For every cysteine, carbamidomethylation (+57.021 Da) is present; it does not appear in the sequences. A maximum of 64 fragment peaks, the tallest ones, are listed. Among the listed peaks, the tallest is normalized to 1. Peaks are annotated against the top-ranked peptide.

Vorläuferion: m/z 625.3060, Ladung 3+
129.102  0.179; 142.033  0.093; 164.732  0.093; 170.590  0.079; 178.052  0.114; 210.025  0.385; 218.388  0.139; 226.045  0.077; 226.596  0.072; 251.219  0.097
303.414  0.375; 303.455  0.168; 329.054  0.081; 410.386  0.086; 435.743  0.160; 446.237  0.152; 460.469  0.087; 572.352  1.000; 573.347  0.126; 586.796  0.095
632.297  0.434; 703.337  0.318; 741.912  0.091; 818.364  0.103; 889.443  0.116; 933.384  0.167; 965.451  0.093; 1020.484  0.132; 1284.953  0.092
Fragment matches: 446.24 (y4), 632.30 (y6 +GE), 703.34 (y7 +A), 818.36 (y8 +D), 933.38 (y9 +D), 435.74 (b9^2)
Assignment: RKAAIGSADADDAGESPSR
Confidence: 90%
Formula: C74H124N26O31
Monoisotopic mass: 1872.8926 Da
Intensity explained: 26%
Source protein: RanBD1 domain-containing protein (Dvir\GJ22132, B4LJM3)
Location: 47-65
Residues the ladder does not order: R1-D9, G14-E15, S16-R19

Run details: Source species: Drosophila virilis. Conditions of this sample: treatment: FLAG pull-down of MSL2vir-FLAG; extract: anti-FLAG affinity purification, on-bead tryptic digest. Digested with trypsin. Precursors were fragmented using HCD; instrument: Q Exactive HF.